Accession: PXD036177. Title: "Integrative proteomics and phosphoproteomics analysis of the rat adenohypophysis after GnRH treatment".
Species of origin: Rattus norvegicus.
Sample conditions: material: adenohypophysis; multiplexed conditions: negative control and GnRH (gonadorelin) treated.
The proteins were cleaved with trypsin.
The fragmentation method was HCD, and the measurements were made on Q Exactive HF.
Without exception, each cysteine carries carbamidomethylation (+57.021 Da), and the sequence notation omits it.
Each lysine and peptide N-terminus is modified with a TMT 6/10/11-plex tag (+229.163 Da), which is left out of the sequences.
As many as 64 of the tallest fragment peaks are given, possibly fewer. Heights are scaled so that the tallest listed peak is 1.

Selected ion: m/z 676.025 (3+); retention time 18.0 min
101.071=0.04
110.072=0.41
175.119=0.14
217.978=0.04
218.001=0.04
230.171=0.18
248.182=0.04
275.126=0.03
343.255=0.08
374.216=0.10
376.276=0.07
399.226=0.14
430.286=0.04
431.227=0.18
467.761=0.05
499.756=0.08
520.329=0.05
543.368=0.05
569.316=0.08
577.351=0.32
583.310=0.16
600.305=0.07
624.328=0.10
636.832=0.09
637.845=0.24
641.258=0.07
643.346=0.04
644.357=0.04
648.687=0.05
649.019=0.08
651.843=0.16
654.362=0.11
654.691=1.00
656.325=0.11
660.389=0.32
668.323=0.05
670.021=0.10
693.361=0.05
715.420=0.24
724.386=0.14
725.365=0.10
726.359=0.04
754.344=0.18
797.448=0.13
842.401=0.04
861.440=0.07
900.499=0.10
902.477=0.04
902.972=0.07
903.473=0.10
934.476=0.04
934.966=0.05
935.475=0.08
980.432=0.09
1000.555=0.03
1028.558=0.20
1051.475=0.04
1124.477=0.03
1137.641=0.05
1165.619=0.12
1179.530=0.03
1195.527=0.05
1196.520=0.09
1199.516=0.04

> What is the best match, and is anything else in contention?
LSIGDGQQHHM[+15.9949]GGSK (prob. 0.99)

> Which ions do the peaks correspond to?
101.07: imm Q
110.07: imm H
230.17: intact tag
343.26: b1
376.28: y1
399.23: y6-CH4SO²⁺
430.29: b2
431.23: y6²⁺
499.76: y7²⁺
520.33: y3
543.37: b3
577.35: y4
583.31: b9²⁺
624.33: y10-CH4SO²⁺
651.84: b10²⁺
654.69: prec-CH4SO³⁺
656.33: y10²⁺
660.39: y5-CH4SO
670.02: prec-H2O³⁺
715.42: b5
724.39: y5
725.37: b11²⁺
797.45: y6-CH4SO
842.40: y14²⁺
861.44: y6
900.50: b7
1028.56: b8
1165.62: b9

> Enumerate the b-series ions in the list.
b1, b2, b3, b5, b7, b8, b9, b10 and b11.

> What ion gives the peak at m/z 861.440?
m/z 861.440 is assigned as y6, that is, the last 6 residues (HMGGSK), charge 1+.

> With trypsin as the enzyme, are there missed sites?
Missed sites: 0.

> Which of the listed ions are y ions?
y1, y3, y4, y5, y6, y7, y10 and y14.